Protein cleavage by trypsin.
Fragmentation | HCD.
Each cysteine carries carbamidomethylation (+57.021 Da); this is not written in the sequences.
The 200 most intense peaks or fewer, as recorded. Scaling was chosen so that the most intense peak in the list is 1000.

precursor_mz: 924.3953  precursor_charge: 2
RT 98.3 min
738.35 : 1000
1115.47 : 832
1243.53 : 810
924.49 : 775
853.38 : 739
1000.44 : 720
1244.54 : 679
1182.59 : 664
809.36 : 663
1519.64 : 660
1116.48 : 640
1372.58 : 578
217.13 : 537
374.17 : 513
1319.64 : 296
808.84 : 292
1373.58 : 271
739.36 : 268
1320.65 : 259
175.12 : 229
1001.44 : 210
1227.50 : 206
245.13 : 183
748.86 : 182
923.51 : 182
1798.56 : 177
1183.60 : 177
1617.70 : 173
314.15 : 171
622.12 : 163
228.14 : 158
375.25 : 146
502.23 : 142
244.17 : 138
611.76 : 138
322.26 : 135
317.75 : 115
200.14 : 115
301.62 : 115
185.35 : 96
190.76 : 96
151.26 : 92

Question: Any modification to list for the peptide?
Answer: No, nothing to report.

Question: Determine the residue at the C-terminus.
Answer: R = arginine.

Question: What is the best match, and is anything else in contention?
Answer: GSSPFEQDFDSQNYAR
Posterior probability: 0.99

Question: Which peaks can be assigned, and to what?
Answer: y(6) = 738.35; y(9) = 1115.47; y(10) = 1243.53; y(7) = 853.38; y(8) = 1000.44; y(10) M+1 = 1244.54; y(12) = 1519.64; y(9) M+1 = 1116.48; y(11) = 1372.58; internal PF-CO = 217.13; internal PFE = 374.17; y(13)++ = 808.84; y(11) M+1 = 1373.58; y(6) M+1 = 739.36; y(1) = 175.12; y(8) M+1 = 1001.44; internal PF = 245.13